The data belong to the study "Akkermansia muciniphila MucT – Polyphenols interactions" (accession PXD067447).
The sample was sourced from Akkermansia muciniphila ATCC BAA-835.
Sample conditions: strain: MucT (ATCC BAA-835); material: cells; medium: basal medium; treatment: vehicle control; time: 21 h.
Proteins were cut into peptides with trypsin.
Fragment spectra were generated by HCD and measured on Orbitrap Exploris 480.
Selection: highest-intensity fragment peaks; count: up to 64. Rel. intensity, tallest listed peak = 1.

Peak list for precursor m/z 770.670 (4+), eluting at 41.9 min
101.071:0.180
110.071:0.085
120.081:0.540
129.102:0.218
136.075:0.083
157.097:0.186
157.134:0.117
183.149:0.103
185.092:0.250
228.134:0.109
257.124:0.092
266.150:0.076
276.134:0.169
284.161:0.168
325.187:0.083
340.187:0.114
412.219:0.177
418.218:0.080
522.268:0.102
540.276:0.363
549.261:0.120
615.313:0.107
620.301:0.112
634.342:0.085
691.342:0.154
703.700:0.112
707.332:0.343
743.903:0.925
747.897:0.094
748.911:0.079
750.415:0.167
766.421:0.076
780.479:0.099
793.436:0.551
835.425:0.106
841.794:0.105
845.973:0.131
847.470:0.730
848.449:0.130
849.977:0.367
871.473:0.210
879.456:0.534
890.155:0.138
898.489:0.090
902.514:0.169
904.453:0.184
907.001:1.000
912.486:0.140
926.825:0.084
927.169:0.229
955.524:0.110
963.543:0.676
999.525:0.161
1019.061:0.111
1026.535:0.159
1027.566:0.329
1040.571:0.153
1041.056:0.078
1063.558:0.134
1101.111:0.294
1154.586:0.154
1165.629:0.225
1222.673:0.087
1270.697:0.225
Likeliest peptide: SPVQGAPLEFQLNLVPVRDALKSAAESSR - strong
Intensity explained: 76%; Backbone bonds with an ion: 17 of 28; Protein match: Uncharacterized protein (Amuc_0513, B2UNY1); Residues the ladder does not order: G5-A6, P7-L8, P16-L21, A25-R29
Explained peaks:
  101.071 imm. Q
  120.081 imm. F
  157.097 a2
  185.092 b2
  228.134 int(VQ)
  257.124 int(QGA)
  266.150 b3-H2O
  276.134 int(FQ)
  284.161 b3
  325.187 int(PVQ)
  340.187 int(PLE)
  412.219 b4
  418.218 y8^2
  522.268 b6-H2O
  540.276 b6
  549.261 y5
  615.313 int(PLEFQ)
  620.301 y6
  707.332 y7
  743.903 y14^2
  748.911 y28^4
  750.415 b8
  766.421 precursor-NH3^4
  793.436 y15^2
  835.425 y8
  847.470 y23^3
  849.977 y16^2
  879.456 b9
  890.155 y25^3
  898.489 y17-NH3^2
  907.001 y17^2
  963.543 y18^2
  1019.061 y19-NH3^2
  1026.535 b10
  1027.566 y19^2
  1101.111 y20^2
  1154.586 b11
  1165.629 y21^2
  1270.697 y23^2